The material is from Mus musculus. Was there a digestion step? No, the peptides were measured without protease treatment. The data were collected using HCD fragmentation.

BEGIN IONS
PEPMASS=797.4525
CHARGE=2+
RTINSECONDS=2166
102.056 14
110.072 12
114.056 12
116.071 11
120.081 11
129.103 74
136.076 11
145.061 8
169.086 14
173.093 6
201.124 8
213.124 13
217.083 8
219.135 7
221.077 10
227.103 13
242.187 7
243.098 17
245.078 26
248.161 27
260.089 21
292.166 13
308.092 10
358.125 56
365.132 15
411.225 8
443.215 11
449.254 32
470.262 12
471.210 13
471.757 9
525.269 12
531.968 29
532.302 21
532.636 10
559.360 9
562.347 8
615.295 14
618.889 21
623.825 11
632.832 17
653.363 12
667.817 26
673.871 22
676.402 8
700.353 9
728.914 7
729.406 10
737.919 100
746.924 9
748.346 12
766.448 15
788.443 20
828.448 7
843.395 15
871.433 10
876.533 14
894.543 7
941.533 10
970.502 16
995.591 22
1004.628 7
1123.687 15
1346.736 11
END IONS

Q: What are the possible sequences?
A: (+42.01)-AEDIKTKIKNYKT
Match confidence: 99%

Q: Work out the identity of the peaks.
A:
102.056 y1-H2O
114.056 b1
136.076 imm(Y)
217.083 int ED-CO
242.187 int IK
243.098 b2
245.078 int ED
248.161 y2
292.166 int YK
358.125 b3
411.225 y3
443.215 a4
471.210 b4
525.269 y4
562.347 y9(2+)
618.889 y10(2+)
653.363 y5
673.871 b11(2+)
676.402 y11(2+)
700.353 b6
728.914 b12-H2O(2+)
729.406 b12-NH3(2+)
737.919 b12(2+)
766.448 y6
788.443 precursor-H2O(2+)
828.448 b7
876.533 y7-H2O
894.543 y7
941.533 b8
995.591 y8
1123.687 y9
1346.736 b11